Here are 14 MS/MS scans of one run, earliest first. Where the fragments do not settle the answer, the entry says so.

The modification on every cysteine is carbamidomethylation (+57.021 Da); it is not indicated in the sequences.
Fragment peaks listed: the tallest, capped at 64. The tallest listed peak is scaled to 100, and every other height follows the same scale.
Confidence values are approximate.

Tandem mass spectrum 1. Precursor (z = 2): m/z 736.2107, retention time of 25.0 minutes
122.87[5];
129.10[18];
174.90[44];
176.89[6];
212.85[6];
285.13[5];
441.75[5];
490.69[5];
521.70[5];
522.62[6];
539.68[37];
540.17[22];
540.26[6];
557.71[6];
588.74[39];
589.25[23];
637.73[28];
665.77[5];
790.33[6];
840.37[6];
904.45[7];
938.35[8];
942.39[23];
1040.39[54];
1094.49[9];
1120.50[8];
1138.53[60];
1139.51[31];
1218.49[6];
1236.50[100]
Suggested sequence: no peptide assigned
Measured neutral mass: 1470.407 Da

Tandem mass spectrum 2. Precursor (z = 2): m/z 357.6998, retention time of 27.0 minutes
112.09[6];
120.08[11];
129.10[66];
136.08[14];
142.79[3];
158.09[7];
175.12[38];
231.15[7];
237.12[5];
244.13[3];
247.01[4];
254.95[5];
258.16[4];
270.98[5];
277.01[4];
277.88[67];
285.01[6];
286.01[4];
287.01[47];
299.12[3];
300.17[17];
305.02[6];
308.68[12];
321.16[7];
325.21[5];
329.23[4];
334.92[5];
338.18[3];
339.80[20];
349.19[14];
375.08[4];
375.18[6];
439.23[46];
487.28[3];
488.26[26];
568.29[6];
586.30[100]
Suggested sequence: none found
Measured neutral mass: 713.385 Da

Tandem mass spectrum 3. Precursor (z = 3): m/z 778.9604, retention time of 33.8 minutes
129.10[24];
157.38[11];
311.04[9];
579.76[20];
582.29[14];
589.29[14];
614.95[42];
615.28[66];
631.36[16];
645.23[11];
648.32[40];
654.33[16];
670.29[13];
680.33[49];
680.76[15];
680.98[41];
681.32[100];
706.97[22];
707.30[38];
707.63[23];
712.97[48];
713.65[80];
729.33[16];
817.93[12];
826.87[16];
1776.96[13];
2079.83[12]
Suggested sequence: not identified
Measured neutral mass: 2333.859 Da

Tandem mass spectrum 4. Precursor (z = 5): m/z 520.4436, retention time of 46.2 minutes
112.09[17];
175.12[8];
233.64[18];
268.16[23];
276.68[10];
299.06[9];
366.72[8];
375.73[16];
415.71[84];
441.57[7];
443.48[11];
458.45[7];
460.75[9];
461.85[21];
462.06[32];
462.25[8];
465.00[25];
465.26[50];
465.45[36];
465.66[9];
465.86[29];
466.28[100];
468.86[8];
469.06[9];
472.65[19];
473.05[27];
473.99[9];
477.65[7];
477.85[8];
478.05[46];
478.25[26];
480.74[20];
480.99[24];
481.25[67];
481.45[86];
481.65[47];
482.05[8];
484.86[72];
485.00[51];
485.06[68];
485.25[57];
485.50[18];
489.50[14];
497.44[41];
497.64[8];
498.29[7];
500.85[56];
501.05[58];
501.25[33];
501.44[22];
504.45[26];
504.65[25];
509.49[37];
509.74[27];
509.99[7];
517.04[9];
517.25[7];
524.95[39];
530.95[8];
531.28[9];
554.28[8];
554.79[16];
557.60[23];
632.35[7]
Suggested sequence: unidentified
Measured neutral mass: 2597.182 Da

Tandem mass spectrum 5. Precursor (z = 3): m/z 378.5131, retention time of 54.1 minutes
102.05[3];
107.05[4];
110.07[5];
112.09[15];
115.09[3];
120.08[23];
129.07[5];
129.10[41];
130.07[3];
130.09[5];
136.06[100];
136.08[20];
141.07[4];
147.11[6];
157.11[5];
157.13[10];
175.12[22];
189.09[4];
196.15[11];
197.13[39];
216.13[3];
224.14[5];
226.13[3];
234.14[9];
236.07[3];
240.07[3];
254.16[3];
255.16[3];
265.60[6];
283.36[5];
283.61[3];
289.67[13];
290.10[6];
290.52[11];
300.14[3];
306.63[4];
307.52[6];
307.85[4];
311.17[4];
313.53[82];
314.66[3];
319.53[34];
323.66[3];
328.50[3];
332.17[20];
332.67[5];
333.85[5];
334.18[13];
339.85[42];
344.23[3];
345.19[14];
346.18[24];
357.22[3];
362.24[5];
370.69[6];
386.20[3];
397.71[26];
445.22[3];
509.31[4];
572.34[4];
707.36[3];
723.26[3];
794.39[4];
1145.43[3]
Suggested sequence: QLSES[Phospho]FKSK (prob. 90%); else QLS[Phospho]ESFKSK (prob. 5%)
These differ only in where the modification sits.
Molecular formula: C46H77N12O19P
Explained intensity: 21%
Backbone bonds with an ion: 4 of 8
Measured neutral mass: 1132.517 Da
Explained peaks, assuming the first: y1 at 147.11 | y2 at 234.14 | y3 at 362.24 | y4 at 509.31 | y4(2+) at 255.16 | y1-H2O at 129.10 | y1-NH3 at 130.09 | y2-H2O at 216.13 | y3-H2O at 344.23 | y5-H3PO4(2+) at 289.67 | y7-H3PO4 at 794.39 | y7-H3PO4(2+) at 397.71 | b2-H2O at 224.14 | b3-H2O at 311.17 | b8-H3PO4(2+) at 445.22 | Imm-E at 102.05 | Imm-F at 120.08

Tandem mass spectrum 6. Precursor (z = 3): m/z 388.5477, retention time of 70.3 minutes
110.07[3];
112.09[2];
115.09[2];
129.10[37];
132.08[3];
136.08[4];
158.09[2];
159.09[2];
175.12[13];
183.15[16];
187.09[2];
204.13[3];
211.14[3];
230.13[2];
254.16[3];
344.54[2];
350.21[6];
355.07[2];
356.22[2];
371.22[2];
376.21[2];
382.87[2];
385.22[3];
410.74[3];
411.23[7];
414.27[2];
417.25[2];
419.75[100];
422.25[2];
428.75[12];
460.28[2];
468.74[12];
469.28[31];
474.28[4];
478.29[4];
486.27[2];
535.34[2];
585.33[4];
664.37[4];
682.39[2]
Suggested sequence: KVPRVS[Phospho]LER (prob. 99%)
Molecular formula: C47H87N16O16P
Explained intensity: 58%
Backbone bonds with an ion: 3 of 8
Measured neutral mass: 1162.621 Da
Explained peaks: y1 at 175.12 | y3 at 417.25 | y7(2+) at 468.74 | y1-NH3 at 158.09 | y4-H3PO4 at 486.27 | y5-H3PO4 at 585.33 | y6-H3PO4(2+) at 371.22 | y7-H3PO4(2+) at 419.75 | y8-H3PO4(2+) at 469.28 | b2-NH3 at 211.14 | parent-NH3(3+) at 382.87 | int PR at 254.16 | Imm-R-NH3 at 112.09

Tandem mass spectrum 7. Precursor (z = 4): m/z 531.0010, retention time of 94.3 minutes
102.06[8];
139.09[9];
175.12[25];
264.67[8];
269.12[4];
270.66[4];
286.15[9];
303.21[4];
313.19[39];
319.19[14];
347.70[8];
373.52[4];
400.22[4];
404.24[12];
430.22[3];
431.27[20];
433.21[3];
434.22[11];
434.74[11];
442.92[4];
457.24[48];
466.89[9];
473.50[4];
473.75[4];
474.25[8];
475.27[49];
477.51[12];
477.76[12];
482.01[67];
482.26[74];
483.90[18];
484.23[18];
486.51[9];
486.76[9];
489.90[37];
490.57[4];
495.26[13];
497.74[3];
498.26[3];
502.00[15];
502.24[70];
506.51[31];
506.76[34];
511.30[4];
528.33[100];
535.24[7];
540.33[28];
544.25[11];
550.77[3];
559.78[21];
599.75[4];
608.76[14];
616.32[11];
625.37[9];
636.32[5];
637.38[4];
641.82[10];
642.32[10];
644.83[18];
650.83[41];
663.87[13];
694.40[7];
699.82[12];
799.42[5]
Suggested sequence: unidentified
Measured neutral mass: 2119.975 Da

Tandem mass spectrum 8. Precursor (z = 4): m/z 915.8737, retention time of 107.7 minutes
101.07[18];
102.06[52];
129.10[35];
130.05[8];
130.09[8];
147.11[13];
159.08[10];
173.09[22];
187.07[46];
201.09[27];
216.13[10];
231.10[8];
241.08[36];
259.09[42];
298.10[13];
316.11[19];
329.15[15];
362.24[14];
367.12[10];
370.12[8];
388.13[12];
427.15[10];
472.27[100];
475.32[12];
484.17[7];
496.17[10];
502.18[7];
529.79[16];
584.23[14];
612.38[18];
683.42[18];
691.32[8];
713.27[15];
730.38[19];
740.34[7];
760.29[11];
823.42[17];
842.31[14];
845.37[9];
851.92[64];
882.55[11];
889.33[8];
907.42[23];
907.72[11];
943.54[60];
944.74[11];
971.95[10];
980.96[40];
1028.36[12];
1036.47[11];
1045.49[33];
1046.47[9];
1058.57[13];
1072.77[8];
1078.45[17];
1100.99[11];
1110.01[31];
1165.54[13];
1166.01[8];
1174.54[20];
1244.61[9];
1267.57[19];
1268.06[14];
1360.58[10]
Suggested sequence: unassigned
Measured neutral mass: 3659.466 Da

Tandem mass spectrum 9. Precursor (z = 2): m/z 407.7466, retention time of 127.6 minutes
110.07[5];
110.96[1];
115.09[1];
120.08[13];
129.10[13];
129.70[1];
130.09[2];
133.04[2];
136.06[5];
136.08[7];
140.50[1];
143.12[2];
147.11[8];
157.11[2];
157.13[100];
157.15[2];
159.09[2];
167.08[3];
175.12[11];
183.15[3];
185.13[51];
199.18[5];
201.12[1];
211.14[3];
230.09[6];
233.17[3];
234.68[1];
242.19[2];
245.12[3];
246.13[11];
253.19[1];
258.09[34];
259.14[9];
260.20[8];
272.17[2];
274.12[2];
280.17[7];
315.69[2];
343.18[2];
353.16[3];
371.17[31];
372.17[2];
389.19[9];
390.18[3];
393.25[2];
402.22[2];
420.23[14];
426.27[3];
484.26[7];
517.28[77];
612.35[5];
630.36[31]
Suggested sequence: AILPCIK (prob. 55%); else AIIPCIK (prob. 35%)
The sequence fits with Ile and with Leu.
Measured neutral mass: 813.479 Da
Explained peaks, assuming the first: y1 at 147.11 | y2 at 260.20 | y3 at 420.23 | y4 at 517.28 | y4(2+) at 259.14 | y5 at 630.36 | y5(2+) at 315.69 | b2 at 185.13 | y1-H2O at 129.10 | y1-NH3 at 130.09 | y2-H2O at 242.19 | y3-H2O at 402.22 | a2 at 157.13 | int LP-CO at 183.15 | int LP at 211.14 | int PC-CO at 230.09 | int CI-CO at 246.13 | int PC at 258.09 | int CI at 274.12 | int LPC at 371.17 | int ILPC at 484.26 | Imm-C(cam) at 133.04

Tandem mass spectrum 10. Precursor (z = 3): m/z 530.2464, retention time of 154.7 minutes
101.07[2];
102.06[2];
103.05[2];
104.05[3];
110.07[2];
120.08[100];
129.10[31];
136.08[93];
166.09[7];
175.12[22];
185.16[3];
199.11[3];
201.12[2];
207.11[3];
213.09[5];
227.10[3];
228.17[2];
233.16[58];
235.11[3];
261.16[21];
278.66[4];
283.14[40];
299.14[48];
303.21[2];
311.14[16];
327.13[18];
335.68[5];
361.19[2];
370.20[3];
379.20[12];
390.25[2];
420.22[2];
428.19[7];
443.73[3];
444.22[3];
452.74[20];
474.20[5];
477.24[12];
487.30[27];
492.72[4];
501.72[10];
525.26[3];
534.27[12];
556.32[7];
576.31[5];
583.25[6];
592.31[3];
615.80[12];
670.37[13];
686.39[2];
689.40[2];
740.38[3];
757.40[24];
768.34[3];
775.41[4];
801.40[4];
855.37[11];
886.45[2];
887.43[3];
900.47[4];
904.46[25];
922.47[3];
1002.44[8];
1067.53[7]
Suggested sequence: IFYYFSNS[Phospho]PSKR (prob. 99%)
Molecular formula: C72H102N17O22P
Explained intensity: 83%
Backbone bonds with an ion: 9 of 11
Measured neutral mass: 1587.717 Da
Explained peaks: y1 at 175.12 | y2 at 303.21 | y3 at 390.25 | y4 at 487.30 | y6 at 768.34 | y7 at 855.37 | y7(2+) at 428.19 | y8 at 1002.44 | y8(2+) at 501.72 | y9(2+) at 583.25 | b2 at 261.16 | y5-H3PO4 at 556.32 | y5-H3PO4(2+) at 278.66 | y6-H3PO4 at 670.37 | y6-H3PO4(2+) at 335.68 | y7-H3PO4 at 757.40 | y7-H3PO4(2+) at 379.20 | y8-H3PO4 at 904.46 | y8-H3PO4(2+) at 452.74 | y8-H2O(2+) at 492.72 | y9-H3PO4 at 1067.53 | y9-H3PO4(2+) at 534.27 | y10-H3PO4(2+) at 615.80 | a2 at 233.16 | int FS-CO at 207.11 | int FS at 235.11 | int FY-CO at 283.14 | int YY-CO at 299.14 | int FY at 311.14 | int YY at 327.13 | int FYY at 474.20 | Imm-F at 120.08 | Imm-Y at 136.08

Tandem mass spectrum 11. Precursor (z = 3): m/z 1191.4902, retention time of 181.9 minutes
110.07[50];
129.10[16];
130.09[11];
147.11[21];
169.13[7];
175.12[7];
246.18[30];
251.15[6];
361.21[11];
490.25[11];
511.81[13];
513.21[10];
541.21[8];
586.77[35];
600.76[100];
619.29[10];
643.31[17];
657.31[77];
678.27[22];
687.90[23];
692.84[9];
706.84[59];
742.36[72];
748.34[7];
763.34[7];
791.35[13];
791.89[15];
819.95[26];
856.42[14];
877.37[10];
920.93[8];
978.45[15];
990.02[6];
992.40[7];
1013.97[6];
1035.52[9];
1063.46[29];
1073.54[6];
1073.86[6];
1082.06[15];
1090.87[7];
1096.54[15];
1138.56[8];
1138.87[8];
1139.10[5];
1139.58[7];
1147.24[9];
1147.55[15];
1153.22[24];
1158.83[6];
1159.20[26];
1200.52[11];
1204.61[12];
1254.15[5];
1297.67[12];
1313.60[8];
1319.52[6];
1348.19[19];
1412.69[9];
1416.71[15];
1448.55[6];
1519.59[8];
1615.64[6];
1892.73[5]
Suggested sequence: no confident match
Measured neutral mass: 3571.449 Da

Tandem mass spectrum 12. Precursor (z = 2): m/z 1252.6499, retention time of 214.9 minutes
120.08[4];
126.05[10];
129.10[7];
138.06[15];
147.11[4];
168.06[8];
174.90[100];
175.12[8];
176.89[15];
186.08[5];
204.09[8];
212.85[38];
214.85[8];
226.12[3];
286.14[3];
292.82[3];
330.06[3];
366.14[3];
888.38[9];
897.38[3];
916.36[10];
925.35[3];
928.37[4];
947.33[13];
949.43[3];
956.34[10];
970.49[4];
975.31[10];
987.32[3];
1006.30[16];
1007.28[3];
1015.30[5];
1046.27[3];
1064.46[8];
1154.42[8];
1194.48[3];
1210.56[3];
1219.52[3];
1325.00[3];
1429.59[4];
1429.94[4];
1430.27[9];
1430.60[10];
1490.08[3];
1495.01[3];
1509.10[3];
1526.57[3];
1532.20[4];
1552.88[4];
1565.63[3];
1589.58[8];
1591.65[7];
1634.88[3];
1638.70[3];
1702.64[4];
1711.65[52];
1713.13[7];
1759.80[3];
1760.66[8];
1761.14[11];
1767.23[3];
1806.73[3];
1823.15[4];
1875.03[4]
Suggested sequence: unidentified
Measured neutral mass: 2503.285 Da

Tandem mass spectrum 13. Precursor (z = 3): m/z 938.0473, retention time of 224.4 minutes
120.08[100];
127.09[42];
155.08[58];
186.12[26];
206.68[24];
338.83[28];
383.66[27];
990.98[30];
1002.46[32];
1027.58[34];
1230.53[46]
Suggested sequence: unknown
Measured neutral mass: 2811.120 Da

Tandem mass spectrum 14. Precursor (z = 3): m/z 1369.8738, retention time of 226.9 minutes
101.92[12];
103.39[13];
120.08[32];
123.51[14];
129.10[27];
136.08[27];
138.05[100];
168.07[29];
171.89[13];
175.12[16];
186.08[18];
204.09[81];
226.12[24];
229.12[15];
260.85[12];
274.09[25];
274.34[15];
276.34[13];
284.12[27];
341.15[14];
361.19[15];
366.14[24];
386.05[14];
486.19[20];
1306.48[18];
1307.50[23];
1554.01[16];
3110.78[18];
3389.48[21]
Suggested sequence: no confident match
Measured neutral mass: 4106.600 Da

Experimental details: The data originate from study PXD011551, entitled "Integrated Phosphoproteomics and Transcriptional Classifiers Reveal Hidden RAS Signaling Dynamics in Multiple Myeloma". The sample originates from Homo sapiens. Sample details: health: multiple myeloma; strain: MM.1S; extract: phosphopeptide enrichment (Fe3+-IMAC). Proteins were digested with trypsin. Note that the data were acquired on Q Exactive Plus with HCD fragmentation.